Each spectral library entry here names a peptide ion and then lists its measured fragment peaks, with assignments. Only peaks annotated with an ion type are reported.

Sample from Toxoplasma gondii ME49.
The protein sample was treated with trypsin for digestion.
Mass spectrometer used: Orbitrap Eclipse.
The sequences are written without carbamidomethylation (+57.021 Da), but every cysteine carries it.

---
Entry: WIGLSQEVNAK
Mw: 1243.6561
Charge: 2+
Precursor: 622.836
mz: [86.096, 159.091, 272.176, 300.171, 332.194, 431.262, 775.394, 888.477, 945.502, 1058.589]
abundance: [25, 23, 80, 10, 13, 12, 33, 10, 100, 20]
ann: ["L/I immonium", "W immonium", "a2", "b2", "y3", "y4", "y7", "y8", "y9", "y10"]
Certainty: secure

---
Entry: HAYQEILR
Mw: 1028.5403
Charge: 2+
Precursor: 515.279
mz: [84.044, 86.096, 101.070, 110.071, 136.076, 157.109, 158.092, 175.119, 181.108, 209.103, 227.175, 271.177, 288.203, 354.157, 401.286, 506.270, 658.388, 821.452, 892.489]
abundance: [10, 47, 10, 100, 16, 8, 9, 61, 34, 62, 11, 22, 9, 18, 8, 12, 16, 91, 99]
ann: ["E-H2O immonium", "L/I immonium", "Q immonium", "H immonium", "Y immonium", "y1-H2O", "y1-NH3", "y1", "a2", "b2", "IL internal", "y2-NH3", "y2", "b3-H2O", "y3", "p-H2O(2+)", "y5", "y6", "y7"]
Certainty: secure

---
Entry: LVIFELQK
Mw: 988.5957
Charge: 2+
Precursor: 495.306
mz: [84.044, 84.081, 86.096, 101.071, 102.055, 120.081, 129.102, 130.086, 147.113, 185.165, 213.160, 233.165, 258.145, 261.159, 275.172, 277.118, 388.256, 390.203, 517.298, 664.366, 777.450, 876.519]
abundance: [12, 9, 100, 8, 12, 15, 15, 11, 18, 75, 27, 8, 9, 10, 8, 11, 13, 20, 13, 39, 69, 12]
ann: ["E-H2O immonium", "K-NH3 immonium", "L/I immonium", "Q immonium", "E immonium", "F immonium", "y1-H2O", "y1-NH3", "y1", "a2", "b2", "IF-CO internal", "y2-NH3", "IF internal", "y2", "FE internal", "y3", "IFE internal", "y4", "y5", "y6", "y7"]
Certainty: secure

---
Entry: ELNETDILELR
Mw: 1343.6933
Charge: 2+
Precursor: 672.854
mz: [102.055, 175.119, 215.139, 225.123, 243.133, 288.203, 339.167, 417.247, 530.331, 643.410, 758.442, 859.492, 988.533, 1102.577]
abundance: [13, 23, 57, 16, 11, 32, 27, 36, 50, 34, 75, 100, 47, 87]
ann: ["a1", "y1", "a2", "b2-H2O", "b2", "y2", "b3-H2O", "y3", "y4", "y5", "y6", "y7", "y8", "y9"]
Certainty: secure

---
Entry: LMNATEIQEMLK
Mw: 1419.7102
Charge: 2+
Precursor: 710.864
mz: [129.102, 147.112, 158.092, 186.087, 217.137, 245.132, 359.175, 391.237, 520.281, 648.340, 761.423, 890.467, 991.515, 1062.554, 1159.567, 1176.595, 1307.640]
abundance: [19, 9, 11, 11, 74, 30, 21, 11, 16, 28, 31, 45, 87, 44, 15, 100, 10]
ann: ["y1-H2O", "y1", "NA-CO internal", "NA internal", "a2", "b2", "b3", "y3", "y4", "y5", "y6", "y7", "y8", "y9", "y10-NH3", "y10", "y11"]
Certainty: secure